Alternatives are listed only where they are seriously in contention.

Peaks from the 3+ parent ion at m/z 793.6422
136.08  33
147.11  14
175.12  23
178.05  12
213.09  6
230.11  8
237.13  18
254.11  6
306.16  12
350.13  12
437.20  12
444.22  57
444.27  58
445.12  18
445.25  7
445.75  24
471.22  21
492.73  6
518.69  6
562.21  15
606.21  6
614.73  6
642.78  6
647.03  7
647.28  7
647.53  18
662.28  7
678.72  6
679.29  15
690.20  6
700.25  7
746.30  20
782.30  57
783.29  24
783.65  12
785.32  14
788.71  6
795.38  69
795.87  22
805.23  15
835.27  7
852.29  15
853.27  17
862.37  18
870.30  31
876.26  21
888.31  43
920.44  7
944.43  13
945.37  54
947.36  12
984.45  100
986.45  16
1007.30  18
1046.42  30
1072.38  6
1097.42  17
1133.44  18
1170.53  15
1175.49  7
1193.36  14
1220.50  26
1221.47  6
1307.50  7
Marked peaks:
136.08  immonium Y
175.12  y1
306.16  y2
437.20  y3
614.73  b12-H2O^2
662.28  y5-NH3
679.29  y5
746.30  y13^2
782.30  y6
870.30  b8-H2O
888.31  b8
945.37  y7
1046.42  y8
1133.44  y9
1220.50  y10
1307.50  y11
Candidate: QHMDSDSSPSSSSTYCNQMMR (99%)
Formula: C91H143N29O38S4; Taxon: Homo sapiens; Neutral mass: 2377.905 Da; Stretches of unproven order: Q1-S8, P9-S10, N17-Q18

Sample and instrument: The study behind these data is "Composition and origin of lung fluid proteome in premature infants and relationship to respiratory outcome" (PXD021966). Organism: Homo sapiens. Global proteomics of tracheal aspirate and plasma from intubated extremely premature infants with lung injury, to find the composition and origin of lung fluid proteins and candidate biomarkers of later respiratory outcome. This deposit contains tracheal aspirate and plasma runs from different infants. The sample: material: tracheal aspirate; clinical group: intubated premature infant with lung injury. Proteolysis was carried out with trypsin. Spectra were acquired by HCD fragmentation; the instrument was Q Exactive.